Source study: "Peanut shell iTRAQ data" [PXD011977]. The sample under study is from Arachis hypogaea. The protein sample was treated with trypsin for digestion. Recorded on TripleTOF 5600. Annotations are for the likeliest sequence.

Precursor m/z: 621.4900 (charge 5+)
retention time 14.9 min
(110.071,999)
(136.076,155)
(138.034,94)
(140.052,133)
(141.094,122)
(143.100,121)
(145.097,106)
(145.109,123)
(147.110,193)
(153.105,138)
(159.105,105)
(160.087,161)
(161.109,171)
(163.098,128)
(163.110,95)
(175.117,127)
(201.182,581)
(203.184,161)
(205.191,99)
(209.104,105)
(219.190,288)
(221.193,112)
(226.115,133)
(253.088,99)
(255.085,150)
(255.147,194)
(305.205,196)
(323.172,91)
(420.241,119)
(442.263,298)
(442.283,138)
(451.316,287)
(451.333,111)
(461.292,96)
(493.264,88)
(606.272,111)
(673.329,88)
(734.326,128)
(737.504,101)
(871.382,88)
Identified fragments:
  110.07 immonium H
  175.12 y1
  255.15 y2-NH3
  442.26 b1
  606.27 y5
  673.33 b3
  734.33 y6
  871.38 y7
Top candidate: (itraq8)-HAC(cam)PQSFTFAHDTPSLMHQC(cam)SSPR
How sure: likely
Alternative assignments: (itraq8)-HAC(cam)PQAFTFAHDTPSLM(ox)HQC(cam)SSPR (long shot)
Measured neutral mass: 3102.414 Da